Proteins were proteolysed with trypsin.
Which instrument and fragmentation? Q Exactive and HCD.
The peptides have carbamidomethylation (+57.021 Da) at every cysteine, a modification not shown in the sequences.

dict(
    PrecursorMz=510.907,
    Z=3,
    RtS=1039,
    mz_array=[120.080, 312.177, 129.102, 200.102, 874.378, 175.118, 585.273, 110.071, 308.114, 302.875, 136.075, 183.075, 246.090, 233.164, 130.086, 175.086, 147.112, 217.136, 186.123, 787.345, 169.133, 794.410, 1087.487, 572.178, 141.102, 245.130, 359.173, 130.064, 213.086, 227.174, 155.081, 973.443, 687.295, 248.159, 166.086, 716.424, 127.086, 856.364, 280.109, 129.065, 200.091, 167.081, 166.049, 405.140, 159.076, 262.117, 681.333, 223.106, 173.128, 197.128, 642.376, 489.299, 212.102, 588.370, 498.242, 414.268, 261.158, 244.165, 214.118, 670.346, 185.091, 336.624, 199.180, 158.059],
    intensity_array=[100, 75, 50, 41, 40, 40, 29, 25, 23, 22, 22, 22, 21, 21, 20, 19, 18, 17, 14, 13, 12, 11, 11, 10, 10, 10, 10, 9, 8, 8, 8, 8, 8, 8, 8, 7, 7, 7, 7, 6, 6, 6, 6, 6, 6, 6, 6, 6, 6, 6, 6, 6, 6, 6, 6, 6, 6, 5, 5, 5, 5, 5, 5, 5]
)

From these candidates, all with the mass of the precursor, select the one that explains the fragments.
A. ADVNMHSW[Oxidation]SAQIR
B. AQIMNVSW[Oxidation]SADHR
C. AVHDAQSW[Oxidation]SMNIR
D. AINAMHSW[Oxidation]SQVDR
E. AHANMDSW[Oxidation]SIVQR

Option B.

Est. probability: 90%
Annotated peaks:
  110.07 imm H
  175.12 y1
  183.08 b2-NH3
  200.10 b2
  312.18 y2
  359.17 internal IMN
  498.24 y4
  585.27 y5
  787.35 y6
  856.36 y7-H2O
  874.38 y7
  973.44 y8
  1087.49 y9